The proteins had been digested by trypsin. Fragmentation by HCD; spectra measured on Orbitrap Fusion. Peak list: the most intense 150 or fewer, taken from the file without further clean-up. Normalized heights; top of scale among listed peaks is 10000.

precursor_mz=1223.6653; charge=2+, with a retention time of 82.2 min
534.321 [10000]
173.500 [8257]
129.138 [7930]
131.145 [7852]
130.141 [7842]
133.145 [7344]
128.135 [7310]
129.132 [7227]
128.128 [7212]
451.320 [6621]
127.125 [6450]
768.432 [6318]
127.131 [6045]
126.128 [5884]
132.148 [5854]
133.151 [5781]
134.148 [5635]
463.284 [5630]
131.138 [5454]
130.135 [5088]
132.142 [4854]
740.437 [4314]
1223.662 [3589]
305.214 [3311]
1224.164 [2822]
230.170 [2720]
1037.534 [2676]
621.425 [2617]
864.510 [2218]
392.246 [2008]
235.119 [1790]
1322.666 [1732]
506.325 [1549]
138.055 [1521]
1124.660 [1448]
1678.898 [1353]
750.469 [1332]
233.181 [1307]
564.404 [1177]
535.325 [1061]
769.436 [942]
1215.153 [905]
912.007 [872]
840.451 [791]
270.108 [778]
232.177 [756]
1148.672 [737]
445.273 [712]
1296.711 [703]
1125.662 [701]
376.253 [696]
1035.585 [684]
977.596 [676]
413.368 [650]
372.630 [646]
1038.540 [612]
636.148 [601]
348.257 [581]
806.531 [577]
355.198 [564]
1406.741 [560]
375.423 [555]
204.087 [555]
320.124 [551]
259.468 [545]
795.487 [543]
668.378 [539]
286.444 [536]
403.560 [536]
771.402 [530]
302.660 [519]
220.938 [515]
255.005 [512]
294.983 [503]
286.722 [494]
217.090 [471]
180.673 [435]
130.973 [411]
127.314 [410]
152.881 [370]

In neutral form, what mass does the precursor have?
Mass (neutral) 2445.316 Da, computed as (m/z − 1.00728) × 2.

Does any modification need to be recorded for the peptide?
Yes, it bears a TMTpro tag on the N-terminus and a TMTpro tag on K18.

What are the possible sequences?
(tmtpro)-SAAPHPGDIGDFINEGLK(tmtpro), 0.99

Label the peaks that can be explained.
451.320 = y1, 564.404 = y2, 621.425 = y3, 750.469 = y4, 864.510 = y5, 977.596 = y6, 1124.660 = y7, 1296.711 = y9, 1678.898 = y13, 392.246 = b1, 463.284 = b2, 534.321 = b3, 768.432 = b5, 1037.534 = b8, 1322.666 = b11, 445.273 = b2-H2O, 506.325 = a3, 740.437 = a5, 1215.153 = p-NH3 2+, 1223.662 = p 2+, 235.119 = PH internal, 270.108 = PGD internal, 320.124 = GDF internal, 305.214 = intact tag, 126.128 = tag reporter, 127.125 = tag reporter, 127.131 = tag reporter, 128.128 = tag reporter, 128.135 = tag reporter, 129.132 = tag reporter, 129.138 = tag reporter, 130.135 = tag reporter, 130.141 = tag reporter, 131.138 = tag reporter, 131.145 = tag reporter, 132.142 = tag reporter, 132.148 = tag reporter, 133.145 = tag reporter, 133.151 = tag reporter, 134.148 = tag reporter, 535.325 = b3 isotope, 769.436 = b5 isotope, 1038.540 = b8 isotope, 1125.662 = y7 isotope, 1224.164 = p 2+ isotope

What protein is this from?
Cadherin-2 (Cdh2, Q9Z1Y3), residues 824 to 841 (shared; other genes: 1).